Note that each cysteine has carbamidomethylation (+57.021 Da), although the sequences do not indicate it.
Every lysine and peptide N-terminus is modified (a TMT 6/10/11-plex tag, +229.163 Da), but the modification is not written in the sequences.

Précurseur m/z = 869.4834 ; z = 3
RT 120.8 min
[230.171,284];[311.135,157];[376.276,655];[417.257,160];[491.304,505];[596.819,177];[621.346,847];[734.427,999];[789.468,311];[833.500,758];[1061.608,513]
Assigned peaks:
m/z 734.427: b4
m/z 621.346: b3
m/z 833.500: b5
m/z 376.276: y1
m/z 1061.608: b7
m/z 491.304: y2
m/z 789.468: y5
m/z 230.171: cleaved tag
Plausible peptides:
* YLDIVLDTLQQASQAQVDK [90%]
Modified residues: only the fixed ones
Chemical formula: C110[13C]8H194N26[15N]2O37
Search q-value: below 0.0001
Order not shown by the fragments: Y1-D3, L6-D7, T8-Q14, A15-V17

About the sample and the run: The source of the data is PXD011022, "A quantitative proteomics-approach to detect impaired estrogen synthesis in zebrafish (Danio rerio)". The sample originates from Danio rerio. Recorded for this sample: material: testis; time: 21 days exposure. Proteins were proteolysed with trypsin. Tandem mass spectra were obtained on Q Exactive.